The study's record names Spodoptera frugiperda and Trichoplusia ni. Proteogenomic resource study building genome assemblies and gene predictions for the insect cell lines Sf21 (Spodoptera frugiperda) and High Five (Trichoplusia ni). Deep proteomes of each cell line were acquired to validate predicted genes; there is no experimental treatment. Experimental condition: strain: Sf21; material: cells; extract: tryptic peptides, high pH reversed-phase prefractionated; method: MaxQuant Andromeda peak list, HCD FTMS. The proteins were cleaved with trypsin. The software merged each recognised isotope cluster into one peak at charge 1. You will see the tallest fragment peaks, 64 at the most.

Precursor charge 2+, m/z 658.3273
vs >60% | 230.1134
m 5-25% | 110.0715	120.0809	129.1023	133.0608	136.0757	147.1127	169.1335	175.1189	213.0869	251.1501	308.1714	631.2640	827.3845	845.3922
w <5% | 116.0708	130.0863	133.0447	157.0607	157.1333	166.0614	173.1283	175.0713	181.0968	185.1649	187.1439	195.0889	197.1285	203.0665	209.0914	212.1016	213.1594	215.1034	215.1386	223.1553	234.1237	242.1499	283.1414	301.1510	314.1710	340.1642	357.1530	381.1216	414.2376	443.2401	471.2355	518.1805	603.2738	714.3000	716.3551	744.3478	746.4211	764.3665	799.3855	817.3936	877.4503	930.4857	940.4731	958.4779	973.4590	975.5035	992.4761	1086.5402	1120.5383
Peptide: LHGYC[Carbamidomethyl]LTLQPN - almost certain
Precursor mass error: +0.8 ppm | Matched intensity: 71% | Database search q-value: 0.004 | Observed mass: 1314.640 Da | Residues the ladder does not order: L1-H2
Assigned peaks: 110.0715 immonium H; 133.0447 immonium C(cam); 133.0608 y1; 136.0757 immonium Y; 187.1439 internal-LT-CO; 195.0889 internal-HG; 197.1285 internal-LT-H2O; 212.1016 y2-H2O; 213.0869 y2-NH3; 215.1386 internal-LT; 223.1553 a2; 230.1134 y2; 242.1499 internal-LQ; 251.1501 b2; 308.1714 b3; 340.1642 y3-H2O; 381.1216 internal-GYC[Carbamidomethyl]; 443.2401 a4; 471.2355 b4; 518.1805 internal-HGYC[Carbamidomethyl]; 603.2738 a5; 631.2640 b5; 716.3551 a6; 744.3478 b6; 827.3845 b7-H2O; 845.3922 b7; 930.4857 a8; 940.4731 b8-H2O; 958.4779 b8; 1086.5402 b9